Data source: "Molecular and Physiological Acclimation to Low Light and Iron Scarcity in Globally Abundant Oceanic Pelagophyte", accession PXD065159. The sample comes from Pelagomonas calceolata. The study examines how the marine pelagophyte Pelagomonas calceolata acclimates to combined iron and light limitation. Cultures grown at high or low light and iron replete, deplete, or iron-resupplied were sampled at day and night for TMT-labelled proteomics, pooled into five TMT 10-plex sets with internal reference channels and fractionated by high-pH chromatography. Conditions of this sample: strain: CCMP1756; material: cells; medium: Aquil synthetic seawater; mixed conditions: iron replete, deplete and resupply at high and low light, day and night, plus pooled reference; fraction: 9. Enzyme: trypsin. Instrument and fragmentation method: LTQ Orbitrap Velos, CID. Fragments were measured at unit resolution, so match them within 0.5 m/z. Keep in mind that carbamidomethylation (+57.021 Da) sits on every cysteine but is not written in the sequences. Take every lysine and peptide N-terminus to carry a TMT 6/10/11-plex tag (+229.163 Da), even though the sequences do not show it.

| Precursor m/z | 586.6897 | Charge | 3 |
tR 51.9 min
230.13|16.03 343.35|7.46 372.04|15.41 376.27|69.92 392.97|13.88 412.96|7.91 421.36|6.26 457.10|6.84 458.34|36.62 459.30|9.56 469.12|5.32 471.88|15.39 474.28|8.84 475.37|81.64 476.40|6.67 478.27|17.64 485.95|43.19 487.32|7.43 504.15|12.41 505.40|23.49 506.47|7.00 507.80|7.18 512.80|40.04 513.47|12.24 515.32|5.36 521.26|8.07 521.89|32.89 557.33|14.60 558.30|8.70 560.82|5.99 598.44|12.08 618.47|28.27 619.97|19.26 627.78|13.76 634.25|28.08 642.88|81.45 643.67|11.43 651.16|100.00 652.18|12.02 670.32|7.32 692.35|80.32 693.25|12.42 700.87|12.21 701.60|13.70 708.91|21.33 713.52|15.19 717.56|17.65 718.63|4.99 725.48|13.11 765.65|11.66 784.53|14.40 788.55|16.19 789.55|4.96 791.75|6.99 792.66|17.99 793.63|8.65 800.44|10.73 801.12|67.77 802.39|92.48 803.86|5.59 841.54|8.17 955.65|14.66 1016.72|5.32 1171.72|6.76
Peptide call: IDGARVEAVLEK
Certainty: 0.99
Mods: only the fixed ones
Elemental formula: C72[13C]8H138N18[15N]2O23
Theoretical neutral mass: 1757.0453 Da
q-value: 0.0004
Organism: Pelagomonas calceolata
Measured neutral mass: 1757.047 Da
Stretches of unproven order: A4-R5
Peak identities:
651.16  y10(2+)
692.35  b11(2+)
376.27  y1
485.95  b7(2+)
458.34  b2
618.47  y3
505.40  y2
717.56  y4
788.55  y5
372.04  b5(2+)
627.78  b10(2+)
725.48  b5-NH3
841.54  b6
521.26  b8(2+)
343.35  b1
506.47  y2 isotope
421.36  b6(2+)
515.32  b3
1016.72  y7
718.63  y4 isotope
789.55  y5 isotope